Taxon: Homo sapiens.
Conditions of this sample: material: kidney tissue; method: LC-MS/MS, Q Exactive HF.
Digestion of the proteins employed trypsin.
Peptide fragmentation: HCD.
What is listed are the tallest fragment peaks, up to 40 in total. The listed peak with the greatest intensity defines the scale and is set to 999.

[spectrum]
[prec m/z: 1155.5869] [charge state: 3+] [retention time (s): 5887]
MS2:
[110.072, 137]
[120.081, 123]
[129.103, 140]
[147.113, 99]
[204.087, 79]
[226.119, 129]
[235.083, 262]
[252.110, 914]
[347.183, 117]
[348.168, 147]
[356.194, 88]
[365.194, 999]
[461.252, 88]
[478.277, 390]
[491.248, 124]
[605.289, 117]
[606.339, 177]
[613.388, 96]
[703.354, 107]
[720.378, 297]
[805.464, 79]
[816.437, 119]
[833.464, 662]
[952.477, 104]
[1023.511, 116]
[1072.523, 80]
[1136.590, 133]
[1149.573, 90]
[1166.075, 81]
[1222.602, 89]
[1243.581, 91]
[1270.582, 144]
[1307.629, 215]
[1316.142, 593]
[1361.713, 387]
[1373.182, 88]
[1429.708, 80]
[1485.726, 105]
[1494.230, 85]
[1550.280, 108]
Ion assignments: 147.113 = y1 +K, 491.248 = y4 +SQE, 605.289 = y5 +N, 952.477 = y8 +SFL, 1023.511 = y9 +A, 1136.590 = y10 +L, 1361.713 = y12 +PQ, 1072.523 = y19 2+, 1316.142 = y23 2+, 1429.708 = y25 2+ +NI, 1550.280 = y27 2+ +IQ, 252.110 = b2 +NH, 365.194 = b3 +L, 478.277 = b4 +I, 606.339 = b5 +Q, 720.378 = b6 +N, 833.464 = b7 +I, 129.103 = y1-H2O, 1307.629 = y23-NH3 2+, 235.083 = b2-NH3, 347.183 = b3-H2O, 348.168 = b3-NH3, 461.252 = b4-NH3, 703.354 = b6-NH3, 816.437 = b7-NH3, 805.464 = a7, 1149.573 = p-NH3 3+, 226.119 = int PQ, 356.194 = int IQN, 110.072 = imm H, 120.081 = imm F
Best candidate: NHLIQNIPGFWGQAFQNHPQLASFLNSQEK with an M+1 precursor
Est. probability: 90%
Molecular formula: C158H231N45O44
Calculated mass: 3462.7222 Da
Share of listed intensity explained: 89%
Backbone bonds with an ion: 14 of 29
Taxon: Homo sapiens
Order not shown by the fragments: N1-H2, P8-W11, G12-H18, P19-Q20, S23-L25, S27-E29